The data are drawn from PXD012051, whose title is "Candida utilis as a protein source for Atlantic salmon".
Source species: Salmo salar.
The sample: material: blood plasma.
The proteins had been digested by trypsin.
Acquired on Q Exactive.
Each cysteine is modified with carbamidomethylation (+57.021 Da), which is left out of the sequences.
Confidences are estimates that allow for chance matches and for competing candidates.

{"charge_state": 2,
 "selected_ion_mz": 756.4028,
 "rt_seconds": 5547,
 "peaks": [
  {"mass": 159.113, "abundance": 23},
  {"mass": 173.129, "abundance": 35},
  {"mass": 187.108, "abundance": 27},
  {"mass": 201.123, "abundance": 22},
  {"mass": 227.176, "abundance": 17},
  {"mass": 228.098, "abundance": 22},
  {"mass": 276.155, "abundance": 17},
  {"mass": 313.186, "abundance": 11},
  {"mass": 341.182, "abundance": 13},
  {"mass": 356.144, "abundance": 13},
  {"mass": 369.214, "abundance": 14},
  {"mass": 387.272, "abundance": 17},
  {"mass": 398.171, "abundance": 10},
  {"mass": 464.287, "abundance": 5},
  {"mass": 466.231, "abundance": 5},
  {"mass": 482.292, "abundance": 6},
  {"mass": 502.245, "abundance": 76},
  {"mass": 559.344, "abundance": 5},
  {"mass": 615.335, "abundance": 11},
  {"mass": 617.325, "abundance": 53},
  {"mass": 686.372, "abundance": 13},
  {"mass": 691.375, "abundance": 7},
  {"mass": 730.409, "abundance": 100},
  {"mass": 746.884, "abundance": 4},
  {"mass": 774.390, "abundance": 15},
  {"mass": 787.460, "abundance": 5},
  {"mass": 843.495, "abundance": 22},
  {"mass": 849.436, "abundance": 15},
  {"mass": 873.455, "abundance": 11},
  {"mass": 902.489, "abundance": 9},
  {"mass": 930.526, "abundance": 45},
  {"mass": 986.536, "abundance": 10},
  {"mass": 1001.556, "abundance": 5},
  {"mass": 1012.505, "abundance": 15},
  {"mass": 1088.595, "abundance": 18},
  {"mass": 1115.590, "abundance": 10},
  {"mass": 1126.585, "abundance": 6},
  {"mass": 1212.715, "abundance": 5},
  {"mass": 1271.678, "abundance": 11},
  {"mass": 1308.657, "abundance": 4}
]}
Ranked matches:
1) SVVTLYYALPEEK (99%)
Mods: none
Chemical formula: C71H110N14O22
Calculated mass: 1510.7919 Da
Bond coverage: 6 of 12
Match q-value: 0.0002
Observed mass: 1510.791 Da
Stretches of unproven order: S1-V2, V3-L5, L9-E11, E12-K13
Fragment matches: a2 = 159.113, b2 = 187.108, y2 = 276.155, int PEE = 356.144, b4-H2O = 369.214, int YYA = 398.171, y5 = 615.335, y6 = 686.372, y7 = 849.436, y8 = 1012.505